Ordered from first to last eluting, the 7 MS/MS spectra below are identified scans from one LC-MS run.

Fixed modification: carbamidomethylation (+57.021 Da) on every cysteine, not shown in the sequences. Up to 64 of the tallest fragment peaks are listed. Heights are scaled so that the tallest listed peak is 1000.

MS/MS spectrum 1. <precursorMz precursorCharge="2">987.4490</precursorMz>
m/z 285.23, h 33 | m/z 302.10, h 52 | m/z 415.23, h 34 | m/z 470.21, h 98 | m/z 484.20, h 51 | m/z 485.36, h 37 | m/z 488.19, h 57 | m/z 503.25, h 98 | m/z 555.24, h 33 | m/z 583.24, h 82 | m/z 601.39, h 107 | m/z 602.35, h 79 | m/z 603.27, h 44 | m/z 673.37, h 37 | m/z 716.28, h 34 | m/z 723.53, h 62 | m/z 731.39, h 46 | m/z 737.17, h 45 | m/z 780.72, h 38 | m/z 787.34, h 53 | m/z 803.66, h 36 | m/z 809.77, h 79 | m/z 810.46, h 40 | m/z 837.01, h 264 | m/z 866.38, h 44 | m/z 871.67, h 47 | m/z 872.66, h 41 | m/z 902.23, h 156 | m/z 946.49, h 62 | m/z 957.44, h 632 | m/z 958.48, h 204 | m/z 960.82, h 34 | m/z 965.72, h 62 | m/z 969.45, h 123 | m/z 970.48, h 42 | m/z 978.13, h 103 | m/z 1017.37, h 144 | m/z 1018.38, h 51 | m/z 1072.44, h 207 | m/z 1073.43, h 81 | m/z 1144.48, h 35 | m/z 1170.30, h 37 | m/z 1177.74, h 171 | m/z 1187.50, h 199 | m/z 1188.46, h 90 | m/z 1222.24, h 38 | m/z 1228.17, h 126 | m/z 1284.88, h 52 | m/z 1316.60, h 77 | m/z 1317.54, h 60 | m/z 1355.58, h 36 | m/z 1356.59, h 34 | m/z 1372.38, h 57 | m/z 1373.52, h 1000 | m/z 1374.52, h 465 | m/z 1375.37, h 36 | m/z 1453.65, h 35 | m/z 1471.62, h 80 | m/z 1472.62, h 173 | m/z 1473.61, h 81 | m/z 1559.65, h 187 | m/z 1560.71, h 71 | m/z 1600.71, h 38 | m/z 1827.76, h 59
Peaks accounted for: 503.25 [y4], 602.35 [y5], 731.39 [y6], 957.44 [y8], 1072.44 [y9], 1187.50 [y10], 1316.60 [y11], 1373.52 [y12], 1472.62 [y13], 1559.65 [y14], 837.01 [y15++], 302.10 [b2], 415.23 [b3], 601.39 [b5], 787.34 [b7], 902.23 [b8], 1017.37 [b9], 1372.38 [b12], 1471.62 [b13], 1600.71 [b14], 1827.76 [b16], 470.21 [y8-H2O++], 1355.58 [y12-H2O], 484.20 [b4-H2O], 583.24 [b5-H2O], 1453.65 [b13-H2O], 978.13 [parent-H2O++], 958.48 [y8 isotope], 1018.38 [b9 isotope], 1073.43 [y9 isotope], 1188.46 [y10 isotope], 1317.54 [y11 isotope], 1374.52 [y12 isotope], 1473.61 [y13 isotope], 1560.71 [y14 isotope]
Rank 1: WDISVGEDDPEEVEQVK (confident)
PTMs: none; Share of listed intensity explained: 77%; Cleavages seen: 13 of 16

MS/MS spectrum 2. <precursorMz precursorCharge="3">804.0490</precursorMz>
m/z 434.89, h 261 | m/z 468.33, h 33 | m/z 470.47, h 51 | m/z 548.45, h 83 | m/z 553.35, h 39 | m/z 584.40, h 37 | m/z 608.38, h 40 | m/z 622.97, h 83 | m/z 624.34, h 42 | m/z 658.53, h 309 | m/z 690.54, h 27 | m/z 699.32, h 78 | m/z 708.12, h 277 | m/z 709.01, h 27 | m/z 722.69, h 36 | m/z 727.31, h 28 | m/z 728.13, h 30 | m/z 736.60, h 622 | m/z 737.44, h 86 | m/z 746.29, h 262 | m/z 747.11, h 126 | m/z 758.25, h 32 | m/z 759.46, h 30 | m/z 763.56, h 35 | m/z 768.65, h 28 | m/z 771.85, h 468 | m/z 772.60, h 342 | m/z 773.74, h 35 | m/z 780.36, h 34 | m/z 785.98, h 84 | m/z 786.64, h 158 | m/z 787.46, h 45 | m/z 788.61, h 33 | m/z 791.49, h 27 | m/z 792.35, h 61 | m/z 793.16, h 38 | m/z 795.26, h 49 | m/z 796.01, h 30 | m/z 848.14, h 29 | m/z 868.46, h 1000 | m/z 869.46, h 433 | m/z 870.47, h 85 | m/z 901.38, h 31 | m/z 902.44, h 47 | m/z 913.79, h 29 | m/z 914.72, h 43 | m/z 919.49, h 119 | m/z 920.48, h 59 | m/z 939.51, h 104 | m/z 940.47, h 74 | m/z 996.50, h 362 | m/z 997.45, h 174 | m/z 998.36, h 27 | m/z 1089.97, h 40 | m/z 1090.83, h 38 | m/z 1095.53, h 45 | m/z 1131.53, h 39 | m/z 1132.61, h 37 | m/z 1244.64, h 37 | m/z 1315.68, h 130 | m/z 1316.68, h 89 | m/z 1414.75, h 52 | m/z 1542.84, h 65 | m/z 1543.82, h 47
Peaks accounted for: 608.38 [y5], 868.46 [y7], 434.89 [y7++], 939.51 [y8], 470.47 [y8++], 996.50 [y9], 1095.53 [y10], 548.45 [y10++], 746.29 [y14++], 584.40 [b6], 699.32 [b7], 919.49 [b9], 1131.53 [b11], 1244.64 [b12], 622.97 [b12++], 1315.68 [b13], 658.53 [b13++], 1414.75 [b14], 708.12 [b14++], 736.60 [b15++], 1542.84 [b16], 771.85 [b16++], 1089.97 [b21++], 901.38 [b9-H2O], 902.44 [b9-NH3], 869.46 [y7 isotope], 920.48 [b9 isotope], 940.47 [y8 isotope], 997.45 [y9 isotope], 1316.68 [b13 isotope], 1543.82 [b16 isotope]
Rank 1: AGDLNLDGYPDLAVGAPYDNFGR (fairly confident)
PTMs: none; Share of listed intensity explained: 75%; Cleavages seen: 11 of 22; From protein: Uncharacterized protein (A0A8W8MG40); Protein positions: 346-368

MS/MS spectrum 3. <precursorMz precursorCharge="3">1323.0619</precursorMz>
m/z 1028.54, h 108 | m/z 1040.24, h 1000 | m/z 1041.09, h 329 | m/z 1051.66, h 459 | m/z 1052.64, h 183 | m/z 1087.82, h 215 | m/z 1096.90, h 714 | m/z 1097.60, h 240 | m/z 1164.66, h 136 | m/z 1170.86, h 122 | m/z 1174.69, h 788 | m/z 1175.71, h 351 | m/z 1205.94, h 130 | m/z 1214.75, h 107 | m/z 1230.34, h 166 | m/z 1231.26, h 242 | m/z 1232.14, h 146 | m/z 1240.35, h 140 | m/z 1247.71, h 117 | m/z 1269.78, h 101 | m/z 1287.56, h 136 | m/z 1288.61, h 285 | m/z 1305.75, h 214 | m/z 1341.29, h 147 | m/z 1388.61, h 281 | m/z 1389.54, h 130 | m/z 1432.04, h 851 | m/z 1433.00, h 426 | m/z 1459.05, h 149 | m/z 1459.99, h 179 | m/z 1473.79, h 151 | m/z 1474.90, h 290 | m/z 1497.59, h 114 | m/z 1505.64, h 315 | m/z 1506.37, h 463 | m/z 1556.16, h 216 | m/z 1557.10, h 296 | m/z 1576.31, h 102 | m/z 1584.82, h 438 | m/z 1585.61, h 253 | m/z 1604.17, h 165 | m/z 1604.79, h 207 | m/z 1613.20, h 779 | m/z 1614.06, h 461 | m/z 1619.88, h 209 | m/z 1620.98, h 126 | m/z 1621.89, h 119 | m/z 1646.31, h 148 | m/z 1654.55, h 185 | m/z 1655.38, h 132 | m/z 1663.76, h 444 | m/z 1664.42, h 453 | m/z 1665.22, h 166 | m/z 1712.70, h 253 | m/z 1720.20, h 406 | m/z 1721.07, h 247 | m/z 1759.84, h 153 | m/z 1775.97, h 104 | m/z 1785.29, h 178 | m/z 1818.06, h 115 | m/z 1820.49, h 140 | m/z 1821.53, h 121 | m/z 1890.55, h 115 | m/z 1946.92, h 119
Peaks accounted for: 1051.66 [y11], 1164.66 [y12], 1473.79 [y15], 1040.24 [y21++], 1096.90 [y22++], 1174.69 [y24++], 1231.26 [y25++], 1388.61 [y28++], 1432.04 [y29++], 1505.64 [y30++], 1584.82 [y32++], 1613.20 [y33++], 1663.76 [y34++], 1720.20 [y35++], 1820.49 [y37++], 1305.75 [b13], 1619.88 [b16], 1775.97 [b18], 1247.71 [b25++], 1459.05 [b29++], 1288.61 [b13-NH3 or y26++], 1556.16 [y31++ or b31++], 1620.98 [b16 isotope]
Rank 1: LTNAELTGGTFSLSNIGVIGGTYARPVILPPEVAIGALGK (fairly confident)
PTMs: none; Share of listed intensity explained: 51%; Cleavages seen: 16 of 39

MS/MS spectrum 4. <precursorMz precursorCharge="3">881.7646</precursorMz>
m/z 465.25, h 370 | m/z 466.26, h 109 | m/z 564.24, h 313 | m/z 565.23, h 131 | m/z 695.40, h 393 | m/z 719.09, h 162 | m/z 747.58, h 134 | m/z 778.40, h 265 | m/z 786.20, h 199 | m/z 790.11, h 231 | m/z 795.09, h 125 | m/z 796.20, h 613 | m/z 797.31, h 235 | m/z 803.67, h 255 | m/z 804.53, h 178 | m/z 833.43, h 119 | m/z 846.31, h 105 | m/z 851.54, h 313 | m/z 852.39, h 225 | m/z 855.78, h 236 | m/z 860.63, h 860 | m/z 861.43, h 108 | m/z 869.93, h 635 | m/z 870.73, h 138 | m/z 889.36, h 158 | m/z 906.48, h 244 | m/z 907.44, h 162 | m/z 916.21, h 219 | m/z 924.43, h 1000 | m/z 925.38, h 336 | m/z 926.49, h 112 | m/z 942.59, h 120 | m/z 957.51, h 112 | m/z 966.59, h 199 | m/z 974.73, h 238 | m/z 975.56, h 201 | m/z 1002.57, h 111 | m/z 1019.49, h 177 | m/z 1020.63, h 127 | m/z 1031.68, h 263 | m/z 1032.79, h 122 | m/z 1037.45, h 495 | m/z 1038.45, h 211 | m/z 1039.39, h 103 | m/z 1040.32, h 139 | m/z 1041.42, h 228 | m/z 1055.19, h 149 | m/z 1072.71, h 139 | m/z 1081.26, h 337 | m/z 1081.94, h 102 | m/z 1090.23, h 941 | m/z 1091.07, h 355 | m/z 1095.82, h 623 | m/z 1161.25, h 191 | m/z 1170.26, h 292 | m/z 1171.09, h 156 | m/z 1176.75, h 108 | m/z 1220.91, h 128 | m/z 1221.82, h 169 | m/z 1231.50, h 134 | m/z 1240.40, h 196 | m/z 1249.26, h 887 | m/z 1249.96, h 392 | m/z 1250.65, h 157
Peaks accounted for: 465.25 [y4], 564.24 [y5], 695.40 [y6], 796.20 [y7], 924.43 [y8], 1037.45 [y9], 1055.19 [y19++], 778.40 [b7], 719.09 [b13++], 747.58 [b14++], 860.63 [b16++], 1090.23 [b20++], 1170.26 [b21++], 1249.26 [b23++], 1019.49 [y9-H2O], 851.54 [b16-H2O++], 1031.68 [b19-H2O++], 1081.26 [b20-H2O++], 466.26 [y4 isotope], 565.23 [y5 isotope], 797.31 [y7 isotope], 925.38 [y8 isotope], 1020.63 [y9-H2O isotope], 1038.45 [y9 isotope]
Rank 1: TTANFDKPEGLFDGLLQTMVCGTK (confident)
PTMs: only the fixed ones; Share of listed intensity explained: 54%; Cleavages seen: 12 of 23

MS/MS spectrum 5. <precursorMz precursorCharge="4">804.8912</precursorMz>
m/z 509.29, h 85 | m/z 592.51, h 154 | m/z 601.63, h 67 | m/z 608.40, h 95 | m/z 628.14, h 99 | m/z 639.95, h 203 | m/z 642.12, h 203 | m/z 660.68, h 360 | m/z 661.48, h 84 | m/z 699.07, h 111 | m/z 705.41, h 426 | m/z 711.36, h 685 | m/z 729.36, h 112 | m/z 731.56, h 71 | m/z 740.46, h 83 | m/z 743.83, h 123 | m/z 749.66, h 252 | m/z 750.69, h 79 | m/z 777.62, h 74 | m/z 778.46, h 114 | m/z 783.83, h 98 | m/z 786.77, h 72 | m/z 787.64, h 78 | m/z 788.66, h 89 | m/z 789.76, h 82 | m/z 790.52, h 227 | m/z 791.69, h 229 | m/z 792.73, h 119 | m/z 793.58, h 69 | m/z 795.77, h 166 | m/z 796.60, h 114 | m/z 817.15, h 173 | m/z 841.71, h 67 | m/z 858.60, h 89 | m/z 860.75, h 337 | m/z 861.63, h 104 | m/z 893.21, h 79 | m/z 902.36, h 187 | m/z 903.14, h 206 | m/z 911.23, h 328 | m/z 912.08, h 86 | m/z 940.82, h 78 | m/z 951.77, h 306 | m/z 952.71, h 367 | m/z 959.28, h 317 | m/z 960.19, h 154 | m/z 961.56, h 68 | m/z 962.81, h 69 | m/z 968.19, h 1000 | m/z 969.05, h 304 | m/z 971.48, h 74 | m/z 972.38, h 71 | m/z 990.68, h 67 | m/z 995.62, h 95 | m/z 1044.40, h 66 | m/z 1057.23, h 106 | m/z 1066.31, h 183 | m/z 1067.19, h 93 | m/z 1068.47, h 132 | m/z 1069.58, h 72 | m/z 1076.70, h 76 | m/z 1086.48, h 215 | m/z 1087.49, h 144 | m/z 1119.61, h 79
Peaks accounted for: 731.56 [y12++], 817.15 [y14++], 860.75 [y15++], 911.23 [y16++], 968.19 [y17++], 1066.31 [y19++], 711.36 [y19+++], 971.48 [b8], 1086.48 [b9], 592.51 [b10++], 699.07 [b12++], 951.77 [b17++], 1068.47 [b9-H2O], 749.66 [y20+++ or b13++], 1069.58 [b9-H2O isotope], 1087.49 [b9 isotope]
Rank 1: ETQAHQIYDPVNTSGNFIAEWFHGVISR (fairly confident)
PTMs: none; Share of listed intensity explained: 40%; Cleavages seen: 9 of 27

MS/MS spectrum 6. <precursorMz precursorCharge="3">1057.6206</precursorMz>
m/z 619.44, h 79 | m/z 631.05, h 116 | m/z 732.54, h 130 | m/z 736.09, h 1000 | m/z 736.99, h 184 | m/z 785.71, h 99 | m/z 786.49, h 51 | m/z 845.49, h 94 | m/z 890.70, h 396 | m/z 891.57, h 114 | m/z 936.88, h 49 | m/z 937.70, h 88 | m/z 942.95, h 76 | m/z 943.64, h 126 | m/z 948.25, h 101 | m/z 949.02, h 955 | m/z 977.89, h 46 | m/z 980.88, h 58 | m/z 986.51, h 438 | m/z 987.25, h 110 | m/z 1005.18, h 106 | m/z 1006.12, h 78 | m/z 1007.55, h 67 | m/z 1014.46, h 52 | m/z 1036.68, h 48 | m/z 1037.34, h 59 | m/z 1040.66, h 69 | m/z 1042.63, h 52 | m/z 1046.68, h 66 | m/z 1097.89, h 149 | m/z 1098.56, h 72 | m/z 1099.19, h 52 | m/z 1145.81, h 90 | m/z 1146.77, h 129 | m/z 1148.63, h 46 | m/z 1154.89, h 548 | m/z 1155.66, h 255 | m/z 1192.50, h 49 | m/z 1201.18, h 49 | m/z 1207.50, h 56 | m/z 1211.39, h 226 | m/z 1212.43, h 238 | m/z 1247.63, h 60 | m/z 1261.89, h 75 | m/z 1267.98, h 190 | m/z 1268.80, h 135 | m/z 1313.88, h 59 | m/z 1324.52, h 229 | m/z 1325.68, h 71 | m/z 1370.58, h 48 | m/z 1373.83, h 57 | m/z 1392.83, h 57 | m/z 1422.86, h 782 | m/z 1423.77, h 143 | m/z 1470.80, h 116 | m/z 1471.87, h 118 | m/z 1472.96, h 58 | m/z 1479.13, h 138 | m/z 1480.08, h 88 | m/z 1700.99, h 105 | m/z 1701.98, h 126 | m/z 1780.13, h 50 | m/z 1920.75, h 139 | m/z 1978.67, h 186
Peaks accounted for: 937.70 [y8], 631.05 [y11++], 1470.80 [y13], 785.71 [y14++], 890.70 [y16++], 948.25 [y17++], 1005.18 [y18++], 1097.89 [y20++], 1154.89 [y21++], 1211.39 [y22++], 1267.98 [y23++], 1324.52 [y24++], 949.02 [y26+++], 1479.13 [y27++], 986.51 [y27+++], 1700.99 [b16], 619.44 [b6-H2O], 732.54 [b7-H2O], 736.09 [b14-H2O++ or y13++], 845.49 [b8-H2O or y23+++], 1701.98 [b16 isotope]
Rank 1: ITLPVLLLNANNDPLVPLPLLEIGKEYAK (confident)
PTMs: none; Share of listed intensity explained: 55%; Cleavages seen: 14 of 28

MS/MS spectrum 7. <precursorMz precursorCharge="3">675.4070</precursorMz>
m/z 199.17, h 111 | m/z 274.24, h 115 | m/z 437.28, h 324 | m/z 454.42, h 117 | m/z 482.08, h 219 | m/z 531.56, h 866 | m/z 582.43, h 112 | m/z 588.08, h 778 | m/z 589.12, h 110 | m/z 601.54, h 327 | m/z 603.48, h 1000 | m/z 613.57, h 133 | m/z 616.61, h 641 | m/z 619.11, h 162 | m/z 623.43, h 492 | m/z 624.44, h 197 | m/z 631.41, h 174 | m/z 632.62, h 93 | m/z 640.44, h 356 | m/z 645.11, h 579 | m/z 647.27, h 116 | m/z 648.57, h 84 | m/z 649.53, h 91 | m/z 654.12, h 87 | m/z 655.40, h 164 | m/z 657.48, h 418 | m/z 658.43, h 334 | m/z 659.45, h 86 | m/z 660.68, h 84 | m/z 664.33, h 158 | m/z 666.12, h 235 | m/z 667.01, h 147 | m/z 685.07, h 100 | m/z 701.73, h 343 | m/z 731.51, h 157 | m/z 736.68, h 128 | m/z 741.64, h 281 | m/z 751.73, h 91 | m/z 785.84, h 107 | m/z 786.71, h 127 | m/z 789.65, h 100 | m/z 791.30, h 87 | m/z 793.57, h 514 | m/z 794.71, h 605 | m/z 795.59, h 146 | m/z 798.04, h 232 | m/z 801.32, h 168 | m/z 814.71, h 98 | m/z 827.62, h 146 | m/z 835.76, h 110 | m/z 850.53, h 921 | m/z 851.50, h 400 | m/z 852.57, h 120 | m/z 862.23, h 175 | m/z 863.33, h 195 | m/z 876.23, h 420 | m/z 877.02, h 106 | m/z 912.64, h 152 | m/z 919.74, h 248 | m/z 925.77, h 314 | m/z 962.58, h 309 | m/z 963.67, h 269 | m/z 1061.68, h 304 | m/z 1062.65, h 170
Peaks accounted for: 274.24 [y2], 437.28 [y3], 623.43 [y4], 793.57 [y6], 850.53 [y7], 835.76 [y16++], 454.42 [b5], 582.43 [b7], 962.58 [b11], 482.08 [b11++], 1061.68 [b12], 531.56 [b12++], 588.08 [b13++], 616.61 [b14++], 645.11 [b15++], 701.73 [b16++], 794.71 [b17++], 876.23 [b18++], 925.77 [b19++], 785.84 [b17-H2O++ or y15++], 624.44 [y4 isotope], 851.50 [y7 isotope]
Rank 1: IGLAVGAPIAVVLGGLWYVR (confident)
PTMs: none; Share of listed intensity explained: 53%; Cleavages seen: 12 of 19

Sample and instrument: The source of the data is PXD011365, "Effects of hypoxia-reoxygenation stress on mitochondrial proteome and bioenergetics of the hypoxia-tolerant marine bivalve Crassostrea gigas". In terms of species, the sample is from Magallana gigas. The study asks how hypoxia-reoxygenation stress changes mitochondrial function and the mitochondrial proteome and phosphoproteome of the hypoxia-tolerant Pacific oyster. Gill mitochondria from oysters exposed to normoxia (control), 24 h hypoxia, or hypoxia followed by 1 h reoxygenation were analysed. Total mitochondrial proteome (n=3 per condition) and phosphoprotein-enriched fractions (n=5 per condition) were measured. Sample details: material: gill mitochondria; extract: phosphoprotein-enriched mitochondrial proteins. Enzyme: trypsin. Precursor fragmentation: CID. The fragment scans are low resolution (about ±0.5 m/z).